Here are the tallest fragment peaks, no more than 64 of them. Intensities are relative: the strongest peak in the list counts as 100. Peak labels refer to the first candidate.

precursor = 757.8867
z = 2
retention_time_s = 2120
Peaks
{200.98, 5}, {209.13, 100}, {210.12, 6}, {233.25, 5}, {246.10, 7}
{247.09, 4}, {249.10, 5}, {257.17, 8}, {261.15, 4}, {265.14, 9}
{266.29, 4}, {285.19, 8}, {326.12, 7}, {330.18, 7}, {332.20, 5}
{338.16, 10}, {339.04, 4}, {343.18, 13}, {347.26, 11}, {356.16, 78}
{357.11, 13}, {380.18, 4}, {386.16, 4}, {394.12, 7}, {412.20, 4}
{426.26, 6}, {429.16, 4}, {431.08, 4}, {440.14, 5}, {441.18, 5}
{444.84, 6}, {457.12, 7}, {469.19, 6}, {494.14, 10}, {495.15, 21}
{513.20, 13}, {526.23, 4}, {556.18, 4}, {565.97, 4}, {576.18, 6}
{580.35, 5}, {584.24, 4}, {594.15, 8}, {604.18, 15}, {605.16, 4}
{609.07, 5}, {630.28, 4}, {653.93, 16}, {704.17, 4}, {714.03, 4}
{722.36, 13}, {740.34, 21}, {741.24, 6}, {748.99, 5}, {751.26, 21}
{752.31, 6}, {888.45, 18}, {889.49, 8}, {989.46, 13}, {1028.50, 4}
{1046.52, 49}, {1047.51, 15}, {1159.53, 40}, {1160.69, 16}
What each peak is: 209.13: b2 | 356.16: b3 | 1046.52: y9 | 1159.53: y10 | 495.15: y8^2 | 751.26: y6 | 888.45: y7 | 653.93: y11^2 | 1160.69: y10 isotope | 1047.51: y9 isotope | 604.18: y5 | 722.36: y12^2 | 357.11: b3 isotope | 989.46: y8 | 343.18: y3 | 338.16: b3-18 | 889.49: y7 isotope | 457.12: y4 | 246.10: y2 | 326.12: y3-17 | 469.19: b4 | 752.31: y6 isotope | 444.84: y7^2 | 580.35: y10^2 | 748.99: p-18^2 | 441.18: a4 | 440.14: y4-17 | 526.23: b5 | 605.16: y5 isotope | 1028.50: y9-18
Top hit: AHFLGTHFFNPAR
Probability correct: 99%
Alternative assignments: nothing close
Modified residues: none
Molecular formula: C72H99N21O16
Theoretical neutral mass: 1513.7579 Da
Mass error: +0.6 ppm
Explained intensity: 71%
Cleavages seen: 11 of 12
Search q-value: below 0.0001
Protein match: Probable 3-hydroxyacyl-CoA dehydrogenase (fadN, O32178)
Species: Bacillus subtilis
Precursor neutral mass: 1513.759 Da
Order taken from the database: A12-R13

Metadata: Species of origin: Bacillus subtilis subsp. subtilis NCIB 3610 = ATCC 6051 = DSM 10. Recorded for this sample: strain: NCIB 3610; material: pellicle biofilm cells; time: 28 h. Protein digestion was performed with trypsin. Note that fragmentation was by HCD. Expect fragment mass errors of up to 0.5 m/z.